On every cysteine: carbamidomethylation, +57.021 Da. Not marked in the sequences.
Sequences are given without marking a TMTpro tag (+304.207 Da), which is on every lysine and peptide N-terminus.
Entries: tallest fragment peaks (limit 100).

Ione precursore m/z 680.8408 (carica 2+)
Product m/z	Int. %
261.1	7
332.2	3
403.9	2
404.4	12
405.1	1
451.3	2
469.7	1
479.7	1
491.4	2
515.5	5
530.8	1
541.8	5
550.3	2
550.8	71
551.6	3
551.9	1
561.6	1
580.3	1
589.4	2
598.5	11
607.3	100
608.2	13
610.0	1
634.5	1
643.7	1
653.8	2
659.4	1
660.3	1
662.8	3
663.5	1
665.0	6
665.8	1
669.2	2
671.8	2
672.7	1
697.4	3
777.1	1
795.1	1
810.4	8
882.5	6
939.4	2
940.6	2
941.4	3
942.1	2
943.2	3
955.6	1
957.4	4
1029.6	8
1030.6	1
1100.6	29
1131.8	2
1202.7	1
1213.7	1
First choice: VSSGSCFALE, probability 99%
Formula: C52[13C]7H94N12[15N]2O20S; Mass error: +0.4 ppm; Explained intensity: 49%; Bonds covered: 4 of 9; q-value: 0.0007; Protein match: Mitochondrial carrier homolog 1 (Mtch1, Q791T5); Taxon: Mus musculus; Observed mass: 1359.667 Da
Peaks accounted for: 261.1 -> y_2, 332.2 -> y_3, 957.4 -> y_9, 404.4 -> b_1, 882.5 -> b_6, 1029.6 -> b_7, 1100.6 -> b_8, 607.3 -> a_4, 1030.6 -> b_7 iso1

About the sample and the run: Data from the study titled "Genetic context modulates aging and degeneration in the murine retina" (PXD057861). Species sampled: Mus musculus. The sample: material: retina; mixed conditions: nine mouse strains at 4, 12 and 18 months, both sexes, plus pooled carrier channel. enzyme=trypsin. MS2 spectra: CID, acquired on Orbitrap Eclipse. Fragment masses are of low resolution, good to about 0.5 m/z.